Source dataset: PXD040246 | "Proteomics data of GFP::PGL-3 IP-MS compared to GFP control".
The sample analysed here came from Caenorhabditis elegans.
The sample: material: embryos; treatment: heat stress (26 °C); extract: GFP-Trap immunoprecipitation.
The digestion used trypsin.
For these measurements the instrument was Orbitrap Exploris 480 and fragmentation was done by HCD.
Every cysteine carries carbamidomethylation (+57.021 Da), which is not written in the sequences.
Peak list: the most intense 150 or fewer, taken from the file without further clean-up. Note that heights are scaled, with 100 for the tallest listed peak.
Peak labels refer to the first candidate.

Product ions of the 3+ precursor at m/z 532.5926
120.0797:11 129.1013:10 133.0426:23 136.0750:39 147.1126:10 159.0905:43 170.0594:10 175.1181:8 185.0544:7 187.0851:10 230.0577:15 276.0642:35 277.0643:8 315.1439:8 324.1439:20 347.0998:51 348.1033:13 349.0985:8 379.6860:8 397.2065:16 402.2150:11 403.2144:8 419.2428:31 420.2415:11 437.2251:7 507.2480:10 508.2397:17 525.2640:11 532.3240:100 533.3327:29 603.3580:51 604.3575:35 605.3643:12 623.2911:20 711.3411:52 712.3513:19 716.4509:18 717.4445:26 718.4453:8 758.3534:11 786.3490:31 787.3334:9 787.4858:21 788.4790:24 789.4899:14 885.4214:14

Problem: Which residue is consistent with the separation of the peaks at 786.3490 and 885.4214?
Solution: Observed difference: 99.0724. Matching residue: valine (V). Residue mass: 99.0684.

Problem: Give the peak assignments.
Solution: 147.11 [y1 +K] | 397.21 [y3 +SY] | 525.26 [y4 +Q] | 711.34 [y5 +W] | 324.14 [b2 +WH] | 437.23 [b3 +L] | 623.29 [b5 +GE] | 786.35 [b6 +Y] | 885.42 [b7 +V] | 129.10 [y1-H2O] | 508.24 [y4-NH3] | 758.35 [a6] | 315.14 [internal WQ] | 136.08 [imm Y] | 159.09 [imm W]

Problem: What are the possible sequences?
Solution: WHLGEYVWQSYK
ID confidence: 0.99

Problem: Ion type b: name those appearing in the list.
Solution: b2, b3, b5, b6 and b7.

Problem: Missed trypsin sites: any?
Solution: No, none.